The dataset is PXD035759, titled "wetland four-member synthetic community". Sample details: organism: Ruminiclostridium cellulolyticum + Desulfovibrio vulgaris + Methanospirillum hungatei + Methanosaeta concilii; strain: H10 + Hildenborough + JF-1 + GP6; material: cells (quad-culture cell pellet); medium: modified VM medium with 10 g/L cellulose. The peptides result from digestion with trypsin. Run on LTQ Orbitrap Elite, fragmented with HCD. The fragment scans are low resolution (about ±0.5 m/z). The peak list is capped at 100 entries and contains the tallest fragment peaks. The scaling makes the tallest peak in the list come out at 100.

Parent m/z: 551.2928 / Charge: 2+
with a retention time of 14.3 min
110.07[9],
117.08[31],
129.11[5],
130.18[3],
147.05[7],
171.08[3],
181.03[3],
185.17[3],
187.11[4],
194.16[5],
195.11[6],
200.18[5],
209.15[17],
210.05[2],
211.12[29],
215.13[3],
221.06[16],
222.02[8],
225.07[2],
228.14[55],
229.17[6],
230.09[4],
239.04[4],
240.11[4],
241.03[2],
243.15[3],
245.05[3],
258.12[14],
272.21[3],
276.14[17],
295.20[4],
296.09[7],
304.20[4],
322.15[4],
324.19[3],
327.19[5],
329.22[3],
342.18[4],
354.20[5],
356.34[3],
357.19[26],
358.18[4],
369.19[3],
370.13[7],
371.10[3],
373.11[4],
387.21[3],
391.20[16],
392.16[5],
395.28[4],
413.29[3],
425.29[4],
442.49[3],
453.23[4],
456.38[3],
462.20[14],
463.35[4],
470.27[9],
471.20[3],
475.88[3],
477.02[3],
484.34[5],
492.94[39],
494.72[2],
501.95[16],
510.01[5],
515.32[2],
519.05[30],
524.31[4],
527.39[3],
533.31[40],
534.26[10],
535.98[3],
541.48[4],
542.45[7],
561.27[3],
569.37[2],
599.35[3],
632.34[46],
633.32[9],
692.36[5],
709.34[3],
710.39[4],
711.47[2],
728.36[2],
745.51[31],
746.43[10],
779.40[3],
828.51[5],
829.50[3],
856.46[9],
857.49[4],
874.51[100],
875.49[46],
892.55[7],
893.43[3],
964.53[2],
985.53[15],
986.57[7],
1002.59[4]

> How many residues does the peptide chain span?
A total of 10 residues.

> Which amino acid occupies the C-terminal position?
Residue: lysine (K).

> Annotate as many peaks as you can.
* 147.05 = y1
* 276.14 = y2
* 391.20 = y3
* 462.20 = y4
* 533.31 = y5
* 632.34 = y6
* 745.51 = y7
* 874.51 = y8
* 1002.59 = y9
* 501.95 = y9 2+
* 228.14 = b2
* 357.19 = b3
* 470.27 = b4
* 569.37 = b5
* 129.11 = y1-H2O
* 515.32 = y5-H2O
* 728.36 = y7-NH3
* 856.46 = y8-H2O
* 985.53 = y9-NH3
* 492.94 = y9-H2O 2+
* 211.12 = b2-NH3
* 453.23 = b4-NH3
* 200.18 = a2
* 329.22 = a3
* 258.12 = y2-H2O or y5-H2O 2+
* 358.18 = b3 iso1
* 392.16 = y3 iso1
* 463.35 = y4 iso1
* 471.20 = b4 iso1
* 534.26 = y5 iso1
* 633.32 = y6 iso1
* 746.43 = y7 iso1
* 875.49 = y8 iso1
* 986.57 = y9-NH3 iso1

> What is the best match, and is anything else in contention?
VQEIVAADEK
How sure: 0.99
Runners-up: -